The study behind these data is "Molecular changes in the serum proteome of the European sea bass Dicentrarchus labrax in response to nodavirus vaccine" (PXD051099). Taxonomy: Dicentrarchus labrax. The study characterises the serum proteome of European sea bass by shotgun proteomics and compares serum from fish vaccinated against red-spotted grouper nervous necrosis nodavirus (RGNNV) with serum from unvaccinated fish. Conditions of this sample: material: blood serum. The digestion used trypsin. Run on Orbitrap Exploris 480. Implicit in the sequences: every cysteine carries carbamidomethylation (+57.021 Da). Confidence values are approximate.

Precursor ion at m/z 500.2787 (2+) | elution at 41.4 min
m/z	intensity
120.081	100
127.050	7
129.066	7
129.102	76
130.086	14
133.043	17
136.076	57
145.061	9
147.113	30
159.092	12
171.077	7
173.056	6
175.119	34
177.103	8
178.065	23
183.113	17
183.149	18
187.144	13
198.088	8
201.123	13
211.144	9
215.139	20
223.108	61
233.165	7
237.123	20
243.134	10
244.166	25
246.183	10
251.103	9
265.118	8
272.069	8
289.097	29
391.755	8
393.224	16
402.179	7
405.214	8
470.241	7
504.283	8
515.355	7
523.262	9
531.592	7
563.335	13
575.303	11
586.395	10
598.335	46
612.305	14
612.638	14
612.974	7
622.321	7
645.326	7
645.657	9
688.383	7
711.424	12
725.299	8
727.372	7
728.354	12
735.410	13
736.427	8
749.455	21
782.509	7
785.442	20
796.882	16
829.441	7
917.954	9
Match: SYYAVAVVK, probability 85%
Molecular formula: C48H74N10O13 | Monoisotopic mass: 998.5437 Da | Share of listed intensity explained: 29% | Backbone bonds with an ion: 5 of 8 | Measured neutral mass: 998.543 Da | Specificity: one end was not made by the enzyme | Order not shown by the fragments: S1-Y2, V5-V7
Assigned peaks:
y1-H2O: 129.102
y1-NH3: 130.086
imm(Y): 136.076
y1: 147.113
a2: 223.108
y2: 246.183
b2: 251.103
int(YAVA): 405.214
y5: 515.355
y6: 586.395
y7: 749.455